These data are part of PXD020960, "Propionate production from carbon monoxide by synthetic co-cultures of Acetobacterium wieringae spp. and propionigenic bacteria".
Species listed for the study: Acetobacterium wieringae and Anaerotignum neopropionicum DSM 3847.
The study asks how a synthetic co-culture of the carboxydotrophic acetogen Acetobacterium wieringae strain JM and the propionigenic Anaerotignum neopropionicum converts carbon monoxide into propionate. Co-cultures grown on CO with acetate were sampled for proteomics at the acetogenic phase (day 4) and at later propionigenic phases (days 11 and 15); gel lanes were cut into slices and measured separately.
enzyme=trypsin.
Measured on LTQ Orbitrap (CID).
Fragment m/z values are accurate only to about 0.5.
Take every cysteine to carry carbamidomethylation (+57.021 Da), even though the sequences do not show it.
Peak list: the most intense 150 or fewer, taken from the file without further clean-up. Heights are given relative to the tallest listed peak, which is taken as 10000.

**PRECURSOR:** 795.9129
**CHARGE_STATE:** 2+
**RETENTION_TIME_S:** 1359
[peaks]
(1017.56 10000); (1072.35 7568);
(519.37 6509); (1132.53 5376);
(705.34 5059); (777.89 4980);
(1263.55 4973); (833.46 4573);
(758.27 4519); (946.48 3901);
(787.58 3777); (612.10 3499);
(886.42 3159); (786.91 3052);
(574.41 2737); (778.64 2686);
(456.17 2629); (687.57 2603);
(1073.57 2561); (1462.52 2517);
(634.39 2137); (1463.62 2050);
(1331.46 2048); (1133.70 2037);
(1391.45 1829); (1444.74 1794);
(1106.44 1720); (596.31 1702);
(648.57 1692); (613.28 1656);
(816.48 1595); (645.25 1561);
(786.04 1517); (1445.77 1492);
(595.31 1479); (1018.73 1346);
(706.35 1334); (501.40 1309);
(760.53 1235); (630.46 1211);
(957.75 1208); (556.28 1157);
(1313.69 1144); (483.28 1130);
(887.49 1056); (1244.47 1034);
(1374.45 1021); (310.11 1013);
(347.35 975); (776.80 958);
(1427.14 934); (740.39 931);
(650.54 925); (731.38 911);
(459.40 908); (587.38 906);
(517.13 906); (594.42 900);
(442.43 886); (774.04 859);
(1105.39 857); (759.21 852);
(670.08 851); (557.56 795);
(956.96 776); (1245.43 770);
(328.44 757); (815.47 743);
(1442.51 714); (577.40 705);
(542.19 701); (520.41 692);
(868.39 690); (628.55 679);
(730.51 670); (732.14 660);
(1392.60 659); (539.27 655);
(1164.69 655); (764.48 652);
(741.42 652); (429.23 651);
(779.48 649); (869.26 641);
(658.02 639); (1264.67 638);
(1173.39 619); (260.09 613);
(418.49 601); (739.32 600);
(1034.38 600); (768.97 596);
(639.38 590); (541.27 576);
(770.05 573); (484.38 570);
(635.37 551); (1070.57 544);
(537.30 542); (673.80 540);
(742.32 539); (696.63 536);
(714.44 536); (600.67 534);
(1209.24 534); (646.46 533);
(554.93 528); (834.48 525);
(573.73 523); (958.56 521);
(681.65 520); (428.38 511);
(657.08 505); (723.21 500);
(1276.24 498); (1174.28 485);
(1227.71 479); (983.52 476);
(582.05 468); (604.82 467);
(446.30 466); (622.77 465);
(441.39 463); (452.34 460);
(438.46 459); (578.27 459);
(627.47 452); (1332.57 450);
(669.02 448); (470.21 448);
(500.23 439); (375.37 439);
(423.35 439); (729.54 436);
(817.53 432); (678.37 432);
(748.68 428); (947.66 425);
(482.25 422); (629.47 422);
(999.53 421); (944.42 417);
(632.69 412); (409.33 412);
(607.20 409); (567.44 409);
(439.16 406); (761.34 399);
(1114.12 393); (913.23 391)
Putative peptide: KAQMDALQADTASIK 0.99
Modified residues: none
Molecular formula: C66H115N19O24S
Calculated monoisotopic mass: 1589.8083 Da
Precursor error: +1.8 ppm
Cleavages seen: 14 of 14
From protein: Copper amine oxidase-like N-terminal domain-containing protein (CLNEO_20600, A0A136WDV8)
Measured neutral mass: 1589.811 Da
Stretches of unproven order: none
Marked peaks:
* 260.09 = y2
* 310.11 = b3-18
* 347.35 = y3
* 459.40 = b4
* 519.37 = y5
* 520.41 = y5 M+1
* 556.28 = b5-18
* 574.41 = b5
* 587.38 = b11^2
* 634.39 = y6
* 635.37 = y6 M+1
* 645.25 = b6
* 705.34 = y7
* 706.35 = y7 M+1
* 740.39 = b7-18
* 758.27 = b7
* 759.21 = b7 M+1
* 786.91 = precursor-18^2
* 815.47 = y8-18
* 833.46 = y8
* 834.48 = y8 M+1
* 868.39 = b8-18
* 886.42 = b8
* 887.49 = b8 M+1
* 946.48 = y9
* 947.66 = y9 M+1
* 999.53 = y10-18
* 1017.56 = y10
* 1018.73 = y10 M+1
* 1072.35 = b10
* 1132.53 = y11
* 1133.70 = y11 M+1
* 1173.39 = b11
* 1174.28 = b11 M+1
* 1244.47 = b12
* 1245.43 = b12 M+1
* 1263.55 = y12
* 1264.67 = y12 M+1
* 1313.69 = b13-18
* 1331.46 = b13
* 1332.57 = b13 M+1
* 1391.45 = y13
* 1392.60 = y13 M+1
* 1444.74 = b14
* 1445.77 = b14 M+1
* 1462.52 = y14
* 1463.62 = y14 M+1